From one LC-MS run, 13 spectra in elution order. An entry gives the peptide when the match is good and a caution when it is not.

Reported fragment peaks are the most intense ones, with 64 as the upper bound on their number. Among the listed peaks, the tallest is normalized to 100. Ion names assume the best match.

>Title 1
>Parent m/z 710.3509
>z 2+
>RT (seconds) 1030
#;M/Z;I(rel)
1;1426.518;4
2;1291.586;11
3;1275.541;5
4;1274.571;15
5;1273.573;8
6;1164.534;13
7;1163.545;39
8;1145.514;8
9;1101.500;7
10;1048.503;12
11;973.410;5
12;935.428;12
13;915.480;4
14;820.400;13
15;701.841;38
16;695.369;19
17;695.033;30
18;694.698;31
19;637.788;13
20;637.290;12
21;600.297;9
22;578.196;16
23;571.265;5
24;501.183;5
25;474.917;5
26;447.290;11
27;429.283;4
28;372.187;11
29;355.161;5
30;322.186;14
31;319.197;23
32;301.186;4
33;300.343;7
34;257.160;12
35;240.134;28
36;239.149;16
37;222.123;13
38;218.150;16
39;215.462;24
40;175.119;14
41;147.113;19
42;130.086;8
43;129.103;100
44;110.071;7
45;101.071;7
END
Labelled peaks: 101.071 -> Imm-Q; 129.103 -> y1-H2O; 130.086 -> y1-NH3; 147.113 -> y1; 218.150 -> y2; 239.149 -> b2-H2O; 240.134 -> b2-NH3; 257.160 -> b2; 301.186 -> y3-H2O; 319.197 -> y3; 355.161 -> b3-NH3; 372.187 -> b3; 429.283 -> y4-H2O; 447.290 -> y4; 600.297 -> b5; 637.290 -> b11 2+; 637.788 -> y11-NH3 2+; 701.841 -> precursor-NH3 2+; 820.400 -> y7; 935.428 -> y8; 973.410 -> b8; 1048.503 -> y9; 1101.500 -> b9; 1145.514 -> y10-H2O; 1163.545 -> y10; 1273.573 -> b11; 1274.571 -> y11-NH3; 1291.586 -> y11
Candidates, best first:
- KQDLDDEEKTAK - 0.99
Molecular formula: C58H98N16O25
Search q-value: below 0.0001
Measured neutral mass: 1418.687 Da

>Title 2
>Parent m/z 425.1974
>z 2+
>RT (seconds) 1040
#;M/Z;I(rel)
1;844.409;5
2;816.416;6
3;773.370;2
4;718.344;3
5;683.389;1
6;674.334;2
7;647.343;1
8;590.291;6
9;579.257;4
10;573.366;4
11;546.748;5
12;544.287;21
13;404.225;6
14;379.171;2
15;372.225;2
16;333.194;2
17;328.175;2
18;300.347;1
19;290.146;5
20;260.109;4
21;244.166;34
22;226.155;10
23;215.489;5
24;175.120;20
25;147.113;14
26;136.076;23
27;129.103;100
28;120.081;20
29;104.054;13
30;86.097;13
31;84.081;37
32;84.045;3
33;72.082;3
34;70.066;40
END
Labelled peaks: 84.045 -> Imm-Q-NH3; 104.054 -> Imm-M; 175.120 -> y1; 260.109 -> b2; 333.194 -> y3; 404.225 -> y4; 590.291 -> y6; 718.344 -> y7
Candidates, best first:
- MQADAGTR - 0.90
Molecular formula: C32H56N12O13S
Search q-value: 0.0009
Measured neutral mass: 848.380 Da

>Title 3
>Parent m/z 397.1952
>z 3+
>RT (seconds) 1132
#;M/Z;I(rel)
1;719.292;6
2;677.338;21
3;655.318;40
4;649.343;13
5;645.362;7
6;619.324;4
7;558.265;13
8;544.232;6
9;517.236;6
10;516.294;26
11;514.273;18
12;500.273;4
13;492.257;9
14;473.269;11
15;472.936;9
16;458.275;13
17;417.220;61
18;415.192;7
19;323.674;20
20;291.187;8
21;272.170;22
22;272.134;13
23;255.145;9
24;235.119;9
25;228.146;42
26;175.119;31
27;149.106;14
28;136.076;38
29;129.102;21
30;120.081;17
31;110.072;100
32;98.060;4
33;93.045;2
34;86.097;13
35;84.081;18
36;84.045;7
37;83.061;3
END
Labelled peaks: 84.045 -> Imm-E-H2O; 175.119 -> y1; 323.674 -> y4 2+; 415.192 -> b3; 500.273 -> y3-NH3; 517.236 -> y7 2+; 544.232 -> b4
Candidates, best first:
- REEEERWR - 0.90
Molecular formula: C49H76N18O17
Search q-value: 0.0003
Measured neutral mass: 1188.564 Da

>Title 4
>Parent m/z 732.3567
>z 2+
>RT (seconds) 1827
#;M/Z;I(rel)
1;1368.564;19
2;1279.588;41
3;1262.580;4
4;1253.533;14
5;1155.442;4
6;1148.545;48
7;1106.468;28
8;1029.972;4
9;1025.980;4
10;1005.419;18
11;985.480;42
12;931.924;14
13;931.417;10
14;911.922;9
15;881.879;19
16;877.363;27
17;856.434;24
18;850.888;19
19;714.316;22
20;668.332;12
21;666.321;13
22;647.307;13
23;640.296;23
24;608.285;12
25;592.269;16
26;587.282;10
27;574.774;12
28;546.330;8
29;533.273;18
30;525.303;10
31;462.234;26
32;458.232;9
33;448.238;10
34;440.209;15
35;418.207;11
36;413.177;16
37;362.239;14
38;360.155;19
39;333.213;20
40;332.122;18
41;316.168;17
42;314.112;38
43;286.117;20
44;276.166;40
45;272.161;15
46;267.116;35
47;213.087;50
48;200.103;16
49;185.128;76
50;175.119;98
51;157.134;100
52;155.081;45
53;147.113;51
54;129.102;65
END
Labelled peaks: 129.102 -> y1-H2O; 147.113 -> y1; 157.134 -> a2; 185.128 -> b2; 316.168 -> b3; 362.239 -> y3; 525.303 -> y4; 574.774 -> y9 2+; 640.296 -> y10 2+; 856.434 -> y7; 985.480 -> y8; 1148.545 -> y9; 1279.588 -> y10
Candidates, best first:
- AIMYEETTYSKK - 0.99
Molecular formula: C65H102N14O22S
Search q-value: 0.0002
Measured neutral mass: 1462.699 Da

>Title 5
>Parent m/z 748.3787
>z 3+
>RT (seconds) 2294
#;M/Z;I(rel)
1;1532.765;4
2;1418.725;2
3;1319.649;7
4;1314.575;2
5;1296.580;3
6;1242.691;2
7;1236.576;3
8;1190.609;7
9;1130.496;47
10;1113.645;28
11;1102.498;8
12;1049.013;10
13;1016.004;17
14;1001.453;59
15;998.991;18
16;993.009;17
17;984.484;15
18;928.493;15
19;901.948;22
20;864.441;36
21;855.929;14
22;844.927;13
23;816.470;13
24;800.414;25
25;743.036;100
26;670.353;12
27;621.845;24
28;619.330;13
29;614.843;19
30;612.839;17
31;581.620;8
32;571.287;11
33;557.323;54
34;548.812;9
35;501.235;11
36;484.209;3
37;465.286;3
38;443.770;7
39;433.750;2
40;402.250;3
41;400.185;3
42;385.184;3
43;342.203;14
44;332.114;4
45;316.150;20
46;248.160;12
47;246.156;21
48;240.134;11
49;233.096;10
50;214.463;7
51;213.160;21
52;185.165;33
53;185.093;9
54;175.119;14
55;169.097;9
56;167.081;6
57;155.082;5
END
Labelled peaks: 248.160 -> y2; 316.150 -> int VSE; 465.286 -> y8 2+; 501.235 -> b9 2+; 548.812 -> y10-NH3 2+; 557.323 -> y10 2+; 571.287 -> b5; 612.839 -> y11-H2O 2+; 621.845 -> y11 2+; 670.353 -> b6; 816.470 -> y7; 1001.453 -> b9; 1049.013 -> b19 2+; 1102.498 -> a10; 1113.645 -> y10; 1130.496 -> b10; 1242.691 -> y11; 1296.580 -> b12-H2O; 1314.575 -> b12
Candidates, best first:
- LERGDVSEDEPSLGRLNQTK - 0.90
Molecular formula: C92H155N29O36
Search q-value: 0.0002
Measured neutral mass: 2242.114 Da

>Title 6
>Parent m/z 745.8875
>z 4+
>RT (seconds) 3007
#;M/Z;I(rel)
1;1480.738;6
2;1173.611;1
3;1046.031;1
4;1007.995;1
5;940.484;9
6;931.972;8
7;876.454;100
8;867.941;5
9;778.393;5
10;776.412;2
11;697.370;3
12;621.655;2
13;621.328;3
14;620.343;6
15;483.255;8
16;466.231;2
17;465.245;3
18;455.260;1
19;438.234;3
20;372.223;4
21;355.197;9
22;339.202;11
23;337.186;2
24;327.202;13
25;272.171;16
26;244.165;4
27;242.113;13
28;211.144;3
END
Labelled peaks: 244.165 -> y2; 776.412 -> y8; 1046.031 -> b18 2+; 1173.611 -> y12
Candidates, best first:
- FEKPEKDIEAQLIHEPSVNGSSTTVPK - 0.60
Measured neutral mass: 2979.521 Da

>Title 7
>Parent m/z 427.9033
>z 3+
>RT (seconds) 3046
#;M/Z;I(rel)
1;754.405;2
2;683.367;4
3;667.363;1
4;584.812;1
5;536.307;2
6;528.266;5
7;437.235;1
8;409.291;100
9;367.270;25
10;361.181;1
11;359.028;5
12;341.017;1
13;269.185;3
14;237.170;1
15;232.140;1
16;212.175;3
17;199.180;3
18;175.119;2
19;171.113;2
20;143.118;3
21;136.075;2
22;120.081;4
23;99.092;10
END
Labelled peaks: 120.081 -> Imm-F; 136.075 -> Imm-Y; 175.119 -> y1; 199.180 -> a2; 232.140 -> y2; 361.181 -> y3; 528.266 -> y8 2+; 584.812 -> y9 2+
Candidates, best first:
- LIYFLRDEGR - 0.90
Molecular formula: C59H92N16O16
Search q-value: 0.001
Measured neutral mass: 1280.688 Da

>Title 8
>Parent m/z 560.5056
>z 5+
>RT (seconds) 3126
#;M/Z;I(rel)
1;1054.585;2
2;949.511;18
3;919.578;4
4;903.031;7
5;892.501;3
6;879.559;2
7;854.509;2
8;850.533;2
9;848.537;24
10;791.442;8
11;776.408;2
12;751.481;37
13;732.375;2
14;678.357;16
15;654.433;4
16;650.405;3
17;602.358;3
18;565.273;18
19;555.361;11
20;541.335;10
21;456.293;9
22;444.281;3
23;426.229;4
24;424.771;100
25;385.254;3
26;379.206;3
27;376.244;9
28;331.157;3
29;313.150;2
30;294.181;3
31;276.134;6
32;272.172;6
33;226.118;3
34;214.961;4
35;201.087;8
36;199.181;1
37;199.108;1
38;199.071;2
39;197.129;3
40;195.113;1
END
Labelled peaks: 276.134 -> b2; 376.244 -> y7 2+; 444.281 -> y4; 541.335 -> y5; 602.358 -> y16 3+; 751.481 -> y7; 854.509 -> y15 2+; 879.559 -> y8; 903.031 -> y16 2+
Candidates, best first:
- FQESTSEGKPPLEDVFKKPLPPTVK - 0.90
Molecular formula: C129H204N30O39
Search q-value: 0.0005
Measured neutral mass: 2797.492 Da
Likely co-fragmented peptide: EAAPPVVAIPR [z=2] - 201.087 -> b2; 272.172 -> y2; 385.254 -> y3; 456.293 -> y4; 555.361 -> y5; 654.433 -> y6; 848.537 -> y8; 919.578 -> y9

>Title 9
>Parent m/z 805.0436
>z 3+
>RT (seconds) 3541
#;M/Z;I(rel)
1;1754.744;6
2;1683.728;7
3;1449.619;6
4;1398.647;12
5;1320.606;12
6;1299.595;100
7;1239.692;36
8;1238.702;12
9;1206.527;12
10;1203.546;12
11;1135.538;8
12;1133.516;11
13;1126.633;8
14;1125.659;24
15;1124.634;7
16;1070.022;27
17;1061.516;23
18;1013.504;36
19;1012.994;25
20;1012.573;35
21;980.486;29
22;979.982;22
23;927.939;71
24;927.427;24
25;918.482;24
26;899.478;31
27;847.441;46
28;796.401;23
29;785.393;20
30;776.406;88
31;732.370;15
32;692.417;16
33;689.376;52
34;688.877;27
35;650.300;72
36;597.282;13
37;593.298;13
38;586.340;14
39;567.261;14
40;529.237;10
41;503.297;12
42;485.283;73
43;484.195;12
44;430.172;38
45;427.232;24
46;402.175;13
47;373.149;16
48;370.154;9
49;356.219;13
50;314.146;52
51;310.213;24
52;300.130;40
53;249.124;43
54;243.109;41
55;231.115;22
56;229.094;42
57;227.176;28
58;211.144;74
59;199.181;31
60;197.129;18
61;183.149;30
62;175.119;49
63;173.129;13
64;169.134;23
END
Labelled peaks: 229.094 -> b2; 300.130 -> b3; 430.172 -> b4-NH3; 927.427 -> y16 2+; 1206.527 -> y10; 1320.606 -> y11; 1449.619 -> y12; 1683.728 -> y14; 1754.744 -> y15
Candidates, best first:
- NNAFIVASFENEDENKDEISK - 0.90
Molecular formula: C103H157N27O40
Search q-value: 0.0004
Measured neutral mass: 2412.109 Da
Likely co-fragmented peptide: MTHNLLLNYGLYR [z=2] - 175.119 -> y1; 370.154 -> b3; 484.195 -> b4; 597.282 -> b5; 785.393 -> y6

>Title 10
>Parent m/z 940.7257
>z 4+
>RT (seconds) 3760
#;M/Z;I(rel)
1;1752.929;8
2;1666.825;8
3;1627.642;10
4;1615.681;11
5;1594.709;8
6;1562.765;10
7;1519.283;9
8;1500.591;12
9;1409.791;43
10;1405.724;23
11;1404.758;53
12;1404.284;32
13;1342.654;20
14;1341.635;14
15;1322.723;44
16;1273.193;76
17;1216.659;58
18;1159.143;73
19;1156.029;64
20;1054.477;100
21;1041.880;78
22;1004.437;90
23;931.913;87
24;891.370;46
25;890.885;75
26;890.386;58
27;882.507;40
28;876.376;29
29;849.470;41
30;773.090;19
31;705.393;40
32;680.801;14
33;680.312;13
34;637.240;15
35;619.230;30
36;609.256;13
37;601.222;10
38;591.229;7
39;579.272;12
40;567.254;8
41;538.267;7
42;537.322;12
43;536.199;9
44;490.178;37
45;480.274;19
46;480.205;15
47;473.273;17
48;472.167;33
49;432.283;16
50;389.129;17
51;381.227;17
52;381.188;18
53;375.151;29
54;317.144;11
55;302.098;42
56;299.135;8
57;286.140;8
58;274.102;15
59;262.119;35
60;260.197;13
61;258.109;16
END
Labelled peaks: 260.197 -> y2; 274.102 -> int SAD; 286.140 -> int LDG; 299.135 -> int STQ-H2O; 302.098 -> int ADD; 317.144 -> int STQ; 375.151 -> b4; 389.129 -> int SADD; 432.283 -> y4; 472.167 -> b5-H2O; 490.178 -> b5; 609.256 -> a6; 619.230 -> b6-H2O; 637.240 -> b6; 705.393 -> y14 2+; 773.090 -> y23 3+; 891.370 -> b17 2+; 1041.880 -> y30 3+; 1159.143 -> y23 2+; 1216.659 -> y24 2+; 1273.193 -> y25 2+; 1322.723 -> y26 2+; 1409.791 -> y14; 1752.929 -> y17
Candidates, best first:
- TSADDFSTQYVLDGSGHILSQKPSHLGQGTTVTALK - 0.90
Molecular formula: C163H259N45O57
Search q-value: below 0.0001
Measured neutral mass: 3758.874 Da

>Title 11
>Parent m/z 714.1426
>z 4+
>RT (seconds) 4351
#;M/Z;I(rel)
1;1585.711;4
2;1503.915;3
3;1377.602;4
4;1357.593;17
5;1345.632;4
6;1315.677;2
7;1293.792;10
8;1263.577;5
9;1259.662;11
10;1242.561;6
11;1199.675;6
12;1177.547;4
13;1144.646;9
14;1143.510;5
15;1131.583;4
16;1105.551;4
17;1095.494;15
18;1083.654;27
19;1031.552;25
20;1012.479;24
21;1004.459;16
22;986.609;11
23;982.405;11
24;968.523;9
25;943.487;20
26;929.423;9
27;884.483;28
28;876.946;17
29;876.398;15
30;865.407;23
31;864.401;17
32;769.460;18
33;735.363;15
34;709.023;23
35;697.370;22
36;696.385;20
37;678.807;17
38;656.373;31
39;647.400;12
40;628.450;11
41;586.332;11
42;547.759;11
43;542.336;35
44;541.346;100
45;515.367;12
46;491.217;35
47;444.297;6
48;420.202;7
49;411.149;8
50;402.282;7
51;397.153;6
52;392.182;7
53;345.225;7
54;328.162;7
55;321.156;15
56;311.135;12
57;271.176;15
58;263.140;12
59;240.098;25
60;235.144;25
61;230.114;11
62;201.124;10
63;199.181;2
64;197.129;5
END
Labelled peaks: 230.114 -> int SAA; 240.098 -> b2-NH3; 311.135 -> b3-NH3; 328.162 -> b3; 402.282 -> y3; 515.367 -> y4; 542.336 -> y10 2+; 628.450 -> y5; 647.400 -> y12 2+; 876.946 -> b16-H2O 2+; 986.609 -> y9; 1083.654 -> y10; 1199.675 -> y22 2+; 1293.792 -> y12; 1503.915 -> y14
Candidates, best first:
- QQAQEEELGISHPIPLPSAAELLVKR - 0.90
Molecular formula: C126H209N35O40
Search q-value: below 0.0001
Measured neutral mass: 2852.541 Da
Likely co-fragmented peptide: QETSLTSHDLFDIDPVVAR [z=3] - 345.225 -> y3; 444.297 -> y4; 541.346 -> y5; 656.373 -> y6; 769.460 -> y7; 884.483 -> y8; 1031.552 -> y9; 1144.646 -> y10; 1259.662 -> y11

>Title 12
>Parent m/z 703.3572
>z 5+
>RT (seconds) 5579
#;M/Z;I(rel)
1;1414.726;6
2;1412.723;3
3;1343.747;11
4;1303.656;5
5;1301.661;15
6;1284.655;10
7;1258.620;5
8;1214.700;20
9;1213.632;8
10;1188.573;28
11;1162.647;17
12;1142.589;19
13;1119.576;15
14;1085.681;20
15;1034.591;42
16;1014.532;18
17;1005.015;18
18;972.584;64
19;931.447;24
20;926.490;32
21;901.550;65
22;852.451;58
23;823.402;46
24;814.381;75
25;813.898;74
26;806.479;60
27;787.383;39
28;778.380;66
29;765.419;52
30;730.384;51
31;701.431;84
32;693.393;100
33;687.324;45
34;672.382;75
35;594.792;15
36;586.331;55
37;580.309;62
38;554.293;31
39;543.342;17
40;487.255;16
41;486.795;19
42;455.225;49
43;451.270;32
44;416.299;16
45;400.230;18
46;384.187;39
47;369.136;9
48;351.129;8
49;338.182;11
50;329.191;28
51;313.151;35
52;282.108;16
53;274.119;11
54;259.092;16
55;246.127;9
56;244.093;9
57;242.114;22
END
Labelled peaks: 416.299 -> y3; 451.270 -> y8 2+; 486.795 -> y9 2+; 543.342 -> y10 2+; 672.382 -> y12 2+; 687.324 -> b14-H2O 2+; 701.431 -> y6; 765.419 -> y13 2+; 787.383 -> b16-H2O 2+; 852.451 -> y15 2+; 901.550 -> y8; 972.584 -> y9; 1005.015 -> y18 2+; 1085.681 -> y10; 1214.700 -> y11; 1258.620 -> b13-H2O; 1343.747 -> y12
Candidates, best first:
- ETSSALTHAGAHLDLSAFSSWEELASLGLDRLK - 0.90
Molecular formula: C154H242N42O52
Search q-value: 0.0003
Measured neutral mass: 3511.750 Da
Likely co-fragmented peptide: SKEETGISLQDLLLEIYR [z=3] - 338.182 -> y2; 580.309 -> y4; 693.393 -> y5; 806.479 -> y6; 1034.591 -> y8; 1162.647 -> y9; 1188.573 -> b11; 1301.661 -> b12

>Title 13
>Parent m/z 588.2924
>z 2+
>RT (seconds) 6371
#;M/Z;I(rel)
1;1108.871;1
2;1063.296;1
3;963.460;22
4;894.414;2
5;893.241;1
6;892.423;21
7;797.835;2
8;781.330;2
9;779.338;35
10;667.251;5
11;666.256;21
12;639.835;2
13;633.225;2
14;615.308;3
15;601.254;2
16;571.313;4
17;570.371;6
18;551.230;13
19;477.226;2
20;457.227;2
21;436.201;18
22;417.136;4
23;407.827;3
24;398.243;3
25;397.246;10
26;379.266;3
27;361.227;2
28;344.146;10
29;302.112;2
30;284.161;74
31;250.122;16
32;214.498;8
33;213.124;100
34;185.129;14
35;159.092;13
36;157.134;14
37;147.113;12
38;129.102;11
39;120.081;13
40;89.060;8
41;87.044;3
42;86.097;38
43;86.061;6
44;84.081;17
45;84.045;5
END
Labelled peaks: 84.081 -> Imm-K-NH3; 86.061 -> a1; 86.097 -> Imm-L/I; 129.102 -> y1-H2O; 147.113 -> y1; 159.092 -> Imm-W; 185.129 -> a2; 213.124 -> b2; 250.122 -> y2; 284.161 -> b3; 302.112 -> int DW; 344.146 -> int LDD; 397.246 -> b4; 436.201 -> y3; 457.227 -> int LLDD; 551.230 -> y4; 666.256 -> y5; 779.338 -> y6; 892.423 -> y7; 963.460 -> y8
Candidates, best first:
- (ac)-AVALLDDWCK - 0.99
Molecular formula: C53H82N12O16S
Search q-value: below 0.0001
Measured neutral mass: 1174.570 Da

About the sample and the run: The sample is from Mus musculus. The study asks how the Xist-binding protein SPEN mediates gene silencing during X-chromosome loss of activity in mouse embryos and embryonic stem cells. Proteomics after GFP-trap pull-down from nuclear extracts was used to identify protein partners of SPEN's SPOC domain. Recorded for this sample: material: nuclear extract; extract: GFP-trap immunoprecipitate. The protease used was trypsin. Fragmentation: HCD; instrument: Q Exactive HF-X.